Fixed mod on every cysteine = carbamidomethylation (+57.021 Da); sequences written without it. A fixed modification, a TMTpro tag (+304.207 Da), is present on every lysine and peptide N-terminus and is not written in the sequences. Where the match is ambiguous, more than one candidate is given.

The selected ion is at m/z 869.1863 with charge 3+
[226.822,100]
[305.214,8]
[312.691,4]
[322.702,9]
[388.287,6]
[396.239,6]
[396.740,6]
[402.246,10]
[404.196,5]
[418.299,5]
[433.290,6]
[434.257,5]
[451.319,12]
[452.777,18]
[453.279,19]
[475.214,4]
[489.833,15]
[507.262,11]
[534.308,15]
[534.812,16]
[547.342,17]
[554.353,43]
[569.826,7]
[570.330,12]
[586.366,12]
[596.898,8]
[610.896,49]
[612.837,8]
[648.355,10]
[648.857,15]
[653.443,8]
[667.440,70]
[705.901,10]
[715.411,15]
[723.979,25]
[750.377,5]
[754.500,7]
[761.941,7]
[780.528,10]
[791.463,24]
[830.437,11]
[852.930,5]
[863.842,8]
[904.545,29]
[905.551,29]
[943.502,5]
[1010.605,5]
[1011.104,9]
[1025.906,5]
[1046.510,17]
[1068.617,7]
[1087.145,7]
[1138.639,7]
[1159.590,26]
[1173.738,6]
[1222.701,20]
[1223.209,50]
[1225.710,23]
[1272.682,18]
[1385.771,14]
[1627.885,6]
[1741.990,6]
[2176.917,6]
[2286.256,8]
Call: QKLELLILSEDEAILNR (99%)
Modified residues: only the fixed ones
Elemental formula: C104[13C]14H203N25[15N]4O35
Explained intensity: 39%
From protein: HD-GYP domain-containing protein (Bd1762, Q6MM79)
Order not fixed by the main ion series: S9-E10, A13-I14, L15-R17
Explained peaks:
[226.822,100] ?
[305.214,8] whole tag
[312.691,4] ?
[322.702,9] ?
[388.287,6] ?
[396.239,6] ?
[396.740,6] ?
[402.246,10] y3
[404.196,5] ?
[418.299,5] ?
[433.290,6] b2²⁺
[434.257,5] ?
[451.319,12] ?
[452.777,18] ?
[453.279,19] ?
[475.214,4] ?
[489.833,15] b3²⁺
[507.262,11] ?
[534.308,15] ?
[534.812,16] ?
[547.342,17] ?
[554.353,43] b4²⁺
[569.826,7] ?
[570.330,12] ?
[586.366,12] y5
[596.898,8] ?
[610.896,49] b5²⁺
[612.837,8] ?
[648.355,10] ?
[648.857,15] ?
[653.443,8] ?
[667.440,70] b6²⁺
[705.901,10] ?
[715.411,15] y6
[723.979,25] b7²⁺
[750.377,5] ?
[754.500,7] ?
[761.941,7] ?
[780.528,10] b8²⁺
[791.463,24] ?
[830.437,11] y7
[852.930,5] ?
[863.842,8] ?
[904.545,29] ?
[905.551,29] ?
[943.502,5] ?
[1010.605,5] b12²⁺
[1011.104,9] b12²⁺ 13C
[1025.906,5] ?
[1046.510,17] y9
[1068.617,7] ?
[1087.145,7] y16²⁺
[1138.639,7] ?
[1159.590,26] y10
[1173.738,6] ?
[1222.701,20] ?
[1223.209,50] ?
[1225.710,23] ?
[1272.682,18] y11
[1385.771,14] y12
[1627.885,6] y14
[1741.990,6] ?
[2176.917,6] ?
[2286.256,8] ?

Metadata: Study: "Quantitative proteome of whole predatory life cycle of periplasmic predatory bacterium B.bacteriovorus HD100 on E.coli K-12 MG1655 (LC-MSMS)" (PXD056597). The sample originates from Bdellovibrio bacteriovorus HD100. Recorded for this sample: strain: HD100 and K-12 MG1655; material: cell pellet; genotype: wild type; medium: Ca/HEPES buffer. The protease used was trypsin. The data come from Orbitrap Fusion Lumos.